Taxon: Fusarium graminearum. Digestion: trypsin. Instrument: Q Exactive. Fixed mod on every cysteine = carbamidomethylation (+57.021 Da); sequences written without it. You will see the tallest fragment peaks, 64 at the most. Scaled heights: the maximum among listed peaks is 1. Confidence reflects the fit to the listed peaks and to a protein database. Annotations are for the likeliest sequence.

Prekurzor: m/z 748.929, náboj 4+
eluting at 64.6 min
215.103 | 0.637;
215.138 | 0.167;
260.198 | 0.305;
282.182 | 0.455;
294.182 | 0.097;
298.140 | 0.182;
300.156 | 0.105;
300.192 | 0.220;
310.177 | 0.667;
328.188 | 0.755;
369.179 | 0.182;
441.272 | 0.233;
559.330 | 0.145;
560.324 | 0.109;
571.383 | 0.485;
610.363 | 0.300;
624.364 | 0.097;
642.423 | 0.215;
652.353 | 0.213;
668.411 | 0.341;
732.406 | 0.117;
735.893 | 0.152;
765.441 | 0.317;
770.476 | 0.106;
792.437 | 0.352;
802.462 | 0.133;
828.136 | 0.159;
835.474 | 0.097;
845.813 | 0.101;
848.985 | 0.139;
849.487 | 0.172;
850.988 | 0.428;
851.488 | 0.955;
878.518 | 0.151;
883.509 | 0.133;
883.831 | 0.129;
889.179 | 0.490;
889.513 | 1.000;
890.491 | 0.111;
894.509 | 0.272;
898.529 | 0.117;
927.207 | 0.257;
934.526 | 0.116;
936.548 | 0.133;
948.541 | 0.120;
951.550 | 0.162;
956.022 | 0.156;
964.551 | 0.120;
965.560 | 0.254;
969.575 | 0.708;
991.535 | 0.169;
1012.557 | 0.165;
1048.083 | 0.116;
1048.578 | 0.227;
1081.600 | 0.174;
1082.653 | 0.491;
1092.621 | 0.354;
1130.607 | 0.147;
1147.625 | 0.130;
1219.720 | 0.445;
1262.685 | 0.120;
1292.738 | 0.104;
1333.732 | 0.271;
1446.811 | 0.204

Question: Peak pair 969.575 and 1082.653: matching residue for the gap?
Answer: The gap is 113.078, which matches leucine or isoleucine (L/I), residue mass 113.084.

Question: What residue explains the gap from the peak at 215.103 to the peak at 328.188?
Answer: The difference is 113.085, which corresponds to leucine or isoleucine (L/I), residue mass 113.084.

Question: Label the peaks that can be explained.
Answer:
m/z 260.198: y2 +LK
m/z 571.383: y5 +PTI
m/z 642.423: y6 +A
m/z 770.476: y7 +Q
m/z 898.529: y8 +Q
m/z 969.575: y9 +A
m/z 1082.653: y10 +L
m/z 1219.720: y11 +H
m/z 610.363: y11(2+)
m/z 802.462: y15(2+)
m/z 850.988: y16(2+) +P
m/z 894.509: y17(2+) +S
m/z 851.488: y24(3+)
m/z 889.179: y25(3+) +L
m/z 215.103: b2 +[+42.0106]-AT
m/z 328.188: b3 +L
m/z 441.272: b4 +L
m/z 668.411: b6 +AR
m/z 964.551: b9 +PQA
m/z 1092.621: b10 +Q
m/z 1292.738: b12 +LS
m/z 956.022: b18(2+)
m/z 1048.083: b20(2+) +LA
m/z 310.177: b3-H2O
m/z 300.192: a3
m/z 215.138: internal TL
m/z 298.140: internal PAE
m/z 369.179: internal PAEA
m/z 889.513: y25(3+) iso1
m/z 1048.578: b20(2+) iso1

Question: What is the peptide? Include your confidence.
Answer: [+42.0106]-ATLLARPQAQLSPAEALHLAQQAPTILK [near certain, 99%]